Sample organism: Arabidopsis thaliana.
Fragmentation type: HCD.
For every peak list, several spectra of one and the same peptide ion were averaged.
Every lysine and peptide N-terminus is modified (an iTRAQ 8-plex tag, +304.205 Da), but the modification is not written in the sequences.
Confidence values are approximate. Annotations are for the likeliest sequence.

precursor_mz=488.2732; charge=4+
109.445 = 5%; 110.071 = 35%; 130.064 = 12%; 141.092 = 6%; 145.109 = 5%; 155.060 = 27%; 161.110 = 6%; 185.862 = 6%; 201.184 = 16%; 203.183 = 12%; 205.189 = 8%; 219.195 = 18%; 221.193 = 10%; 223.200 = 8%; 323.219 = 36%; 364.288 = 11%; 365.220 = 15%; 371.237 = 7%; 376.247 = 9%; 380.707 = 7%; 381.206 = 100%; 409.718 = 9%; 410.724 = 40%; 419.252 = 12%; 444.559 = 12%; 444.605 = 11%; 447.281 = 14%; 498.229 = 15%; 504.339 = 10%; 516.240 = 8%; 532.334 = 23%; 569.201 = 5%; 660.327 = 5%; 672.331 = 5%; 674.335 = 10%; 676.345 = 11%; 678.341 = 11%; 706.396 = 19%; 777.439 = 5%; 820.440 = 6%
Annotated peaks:
371.24,y3 +PVR
706.40,y6 +PTH
777.44,y7 +A
376.25,b1 +A
447.28,b2 +A
380.71,y7-NH3 2+
110.07,H immonium
Top candidate: AAVAAAEN(deam)GLAPTHPVR, probability 90%
Chemical formula: C78[13C]7H140N25[15N]O26 | Intensity explained: 16% | From protein: 14-3-3-like protein GF14 epsilon (GRF10, P48347) | Location: 155-171 | Species: Arabidopsis thaliana | Residues the ladder does not order: V3-L10, P12-H14, P15-R17